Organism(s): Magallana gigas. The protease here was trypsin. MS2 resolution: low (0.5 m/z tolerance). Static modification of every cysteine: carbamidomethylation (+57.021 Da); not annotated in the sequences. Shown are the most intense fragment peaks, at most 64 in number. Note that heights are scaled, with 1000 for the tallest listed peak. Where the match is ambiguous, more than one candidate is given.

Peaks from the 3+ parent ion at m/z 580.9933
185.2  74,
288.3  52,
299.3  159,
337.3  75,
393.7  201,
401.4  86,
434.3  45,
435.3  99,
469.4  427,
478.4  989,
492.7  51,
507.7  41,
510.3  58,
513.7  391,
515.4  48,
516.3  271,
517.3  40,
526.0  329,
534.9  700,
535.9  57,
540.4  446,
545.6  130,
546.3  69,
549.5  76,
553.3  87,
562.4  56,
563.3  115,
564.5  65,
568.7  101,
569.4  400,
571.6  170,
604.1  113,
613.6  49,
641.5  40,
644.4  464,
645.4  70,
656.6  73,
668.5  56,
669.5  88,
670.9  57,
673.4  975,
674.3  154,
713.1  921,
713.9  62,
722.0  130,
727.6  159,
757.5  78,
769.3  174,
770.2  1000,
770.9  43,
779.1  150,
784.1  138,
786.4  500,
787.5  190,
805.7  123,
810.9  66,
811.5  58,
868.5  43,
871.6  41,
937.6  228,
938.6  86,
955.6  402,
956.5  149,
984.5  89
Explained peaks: 185.2 b2, 288.3 y2, 299.3 b3, 393.7 b7 2+, 401.4 y3, 478.4 y8 2+, 510.3 b5, 516.3 y4, 517.3 y4 isotope, 534.9 y9 2+, 540.4 b10-H2O 2+, 549.5 b10 2+, 613.6 b11 2+, 644.4 y5, 670.9 b12 2+, 673.4 b6 or y11 2+, 722.0 y12 2+, 727.6 b13 2+, 757.5 y6, 779.1 y13 2+, 784.1 b14 2+, 786.4 b7, 787.5 b7 isotope, 805.7 y14-H2O 2+, 937.6 y8-H2O, 938.6 y8-H2O isotope, 955.6 y8, 956.5 y8 isotope, 984.5 b9
Hits:
1. IANPNYLPTLQDILR | 99%
Mods: none | Elemental formula: C79H129N21O23 | Mass error: +0.6 ppm | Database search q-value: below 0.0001 | Residues whose order the peaks leave open: I1-A2, P4-N5, P8-T9